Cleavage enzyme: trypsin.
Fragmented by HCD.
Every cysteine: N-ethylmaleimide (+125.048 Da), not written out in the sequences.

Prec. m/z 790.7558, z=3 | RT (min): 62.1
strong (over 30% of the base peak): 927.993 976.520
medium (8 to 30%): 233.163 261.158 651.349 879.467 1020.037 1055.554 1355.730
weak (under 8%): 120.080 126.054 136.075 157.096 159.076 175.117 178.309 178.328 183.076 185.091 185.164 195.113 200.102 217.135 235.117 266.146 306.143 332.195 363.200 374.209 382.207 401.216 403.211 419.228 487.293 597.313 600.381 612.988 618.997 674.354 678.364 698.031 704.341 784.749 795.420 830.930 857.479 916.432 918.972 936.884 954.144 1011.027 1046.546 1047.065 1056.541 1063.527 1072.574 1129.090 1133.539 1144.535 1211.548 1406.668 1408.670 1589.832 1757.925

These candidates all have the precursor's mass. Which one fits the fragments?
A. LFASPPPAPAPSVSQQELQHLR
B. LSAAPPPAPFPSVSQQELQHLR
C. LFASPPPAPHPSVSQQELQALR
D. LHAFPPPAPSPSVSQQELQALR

C. Ion types: b and y; matched: 14 for A, 2 for B, 20 for C and 8 for D.

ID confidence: 99%
Fragment assignments: y1 = 175.117; y4 = 487.293; y5 = 600.381; y7 = 857.479; y9 = 1072.574; y12 = 1355.730; y12^2 = 678.364; y14 = 1589.832; y14^2 = 795.420; y15^2 = 830.930; y16 = 1757.925; y16^2 = 879.467; y17^2 = 927.993; y18^2 = 976.520; y19^2 = 1020.037; y20^2 = 1055.554; y21^2 = 1129.090; b2 = 261.158; b3 = 332.195; b4 = 419.228; y19-18^2 = 1011.027; y20-18^2 = 1046.546; b4-18 = 401.216; a2 = 233.163; precursor-18^3 = 784.749; internal SP-28 = 157.096; internal AS = 159.076; internal SP = 185.091; internal PP = 195.113; internal QA = 200.102; internal PH = 235.117; internal FAS = 306.143; internal PPPA = 363.200; internal PAPH = 403.211; internal PPPAPH = 597.313; immonium F = 120.080